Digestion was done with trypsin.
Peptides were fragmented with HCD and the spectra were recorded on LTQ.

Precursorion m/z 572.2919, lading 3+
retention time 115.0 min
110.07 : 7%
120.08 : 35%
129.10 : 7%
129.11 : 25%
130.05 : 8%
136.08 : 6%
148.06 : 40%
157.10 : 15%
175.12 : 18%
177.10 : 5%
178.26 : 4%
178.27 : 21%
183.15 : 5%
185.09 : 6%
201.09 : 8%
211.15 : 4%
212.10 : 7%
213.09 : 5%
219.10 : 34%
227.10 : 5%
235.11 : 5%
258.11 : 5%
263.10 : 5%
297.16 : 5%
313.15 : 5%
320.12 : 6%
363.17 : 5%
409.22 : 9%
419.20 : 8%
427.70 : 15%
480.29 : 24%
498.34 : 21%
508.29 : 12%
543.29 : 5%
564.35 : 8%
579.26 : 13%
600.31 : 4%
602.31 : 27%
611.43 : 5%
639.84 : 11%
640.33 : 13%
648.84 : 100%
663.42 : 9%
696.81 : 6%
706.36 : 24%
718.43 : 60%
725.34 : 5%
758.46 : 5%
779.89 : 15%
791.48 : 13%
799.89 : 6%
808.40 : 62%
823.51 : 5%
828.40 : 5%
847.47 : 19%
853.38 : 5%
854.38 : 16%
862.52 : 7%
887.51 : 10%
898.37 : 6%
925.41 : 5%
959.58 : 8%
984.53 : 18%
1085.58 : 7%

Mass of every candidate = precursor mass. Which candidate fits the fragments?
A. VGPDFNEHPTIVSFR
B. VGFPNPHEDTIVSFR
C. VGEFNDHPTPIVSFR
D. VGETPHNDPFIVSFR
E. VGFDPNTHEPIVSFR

Candidate E, VGFDPNTHEPIVSFR. Matches (b and y ions) = 9 for A, 7 for B, 7 for C, 6 for D and 15 for E.

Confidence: 99%
Fragment ions: {"175.12": "y1", "409.22": "y3", "508.29": "y4", "718.43": "y6", "847.47": "y7", "984.53": "y8", "1085.58": "y9", "543.29": "y9 2+", "600.31": "y10 2+", "648.84": "y11 2+", "706.36": "y12 2+", "779.89": "y13 2+", "808.40": "y14 2+", "157.10": "b2", "419.20": "b4", "639.84": "y11-H2O 2+", "640.33": "y11-NH3 2+", "799.89": "y14-NH3 2+", "129.10": "a2", "183.15": "internal PI-CO", "185.09": "internal DP-CO", "211.15": "internal PI", "212.10": "internal PN", "213.09": "internal DP", "227.10": "internal EP", "235.11": "internal SF", "263.10": "internal FD", "313.15": "internal PNT", "320.12": "internal GFD", "579.26": "internal PNTHE", "110.07": "immonium H", "120.08": "immonium F"}